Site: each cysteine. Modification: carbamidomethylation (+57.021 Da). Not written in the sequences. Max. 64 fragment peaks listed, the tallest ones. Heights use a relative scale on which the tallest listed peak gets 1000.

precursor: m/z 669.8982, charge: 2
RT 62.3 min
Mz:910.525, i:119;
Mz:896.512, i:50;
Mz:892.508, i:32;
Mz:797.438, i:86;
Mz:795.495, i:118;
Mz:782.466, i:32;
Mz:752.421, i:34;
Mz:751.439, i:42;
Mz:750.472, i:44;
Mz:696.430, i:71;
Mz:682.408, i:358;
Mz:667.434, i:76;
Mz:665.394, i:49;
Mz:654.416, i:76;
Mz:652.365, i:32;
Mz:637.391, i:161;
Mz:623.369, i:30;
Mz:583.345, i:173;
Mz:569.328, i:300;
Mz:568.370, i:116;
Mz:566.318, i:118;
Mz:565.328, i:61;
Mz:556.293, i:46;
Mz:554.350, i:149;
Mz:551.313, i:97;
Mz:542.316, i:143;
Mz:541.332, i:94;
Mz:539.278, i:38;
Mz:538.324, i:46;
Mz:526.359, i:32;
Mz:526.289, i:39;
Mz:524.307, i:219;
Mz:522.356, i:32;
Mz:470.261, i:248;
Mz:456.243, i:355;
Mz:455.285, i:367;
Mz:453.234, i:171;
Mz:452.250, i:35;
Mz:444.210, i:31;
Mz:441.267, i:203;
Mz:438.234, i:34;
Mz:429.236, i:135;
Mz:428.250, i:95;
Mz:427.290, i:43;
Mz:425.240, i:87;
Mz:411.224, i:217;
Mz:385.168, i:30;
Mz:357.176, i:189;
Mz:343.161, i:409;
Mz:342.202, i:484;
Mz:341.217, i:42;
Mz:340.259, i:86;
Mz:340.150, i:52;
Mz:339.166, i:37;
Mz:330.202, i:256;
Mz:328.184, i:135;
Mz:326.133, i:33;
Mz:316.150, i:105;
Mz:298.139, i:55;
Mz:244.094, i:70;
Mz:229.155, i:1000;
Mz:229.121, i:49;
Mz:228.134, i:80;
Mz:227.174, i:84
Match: VQDLLLLDVTPL
Est. probability: 99%
Other candidates: none
PTMs: none | Theoretical neutral mass: 1337.7806 Da | Precursor mass error: +0.9 ppm | Share of listed intensity explained: 67% | Cleavages seen: 9 of 11 | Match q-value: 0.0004 | Cleavage: one end was not made by the enzyme | Stretches of unproven order: V1-Q2, P11-L12
Assignments:
y2: 229.155
y3: 330.202
b2: 228.134
b3: 343.161
b4: 456.243
b5: 569.328
b6: 682.408
b7: 795.495
b8: 910.525
y5-H2O: 526.289
b3-NH3: 326.133
b4-H2O: 438.234
b5-H2O: 551.313
b6-NH3: 665.394
b8-H2O: 892.508
a4: 428.250
a5: 541.332
a6: 654.416
internal DVT-H2O: 298.139
internal DVT: 316.150
internal LDV: 328.184
internal LLL: 340.259
internal DLL: 342.202
internal QDL: 357.176
internal LDVT: 429.236
internal LLDV: 441.267
internal DLLL: 455.285
internal QDLL: 470.261

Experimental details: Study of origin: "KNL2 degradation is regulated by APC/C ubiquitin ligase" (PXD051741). Sampled organism(s): Arabidopsis thaliana. The sample: extract: IgG bead affinity purification, in-gel tryptic digest. Proteolysis was carried out with trypsin. The experiment used maXis as its mass spectrometer.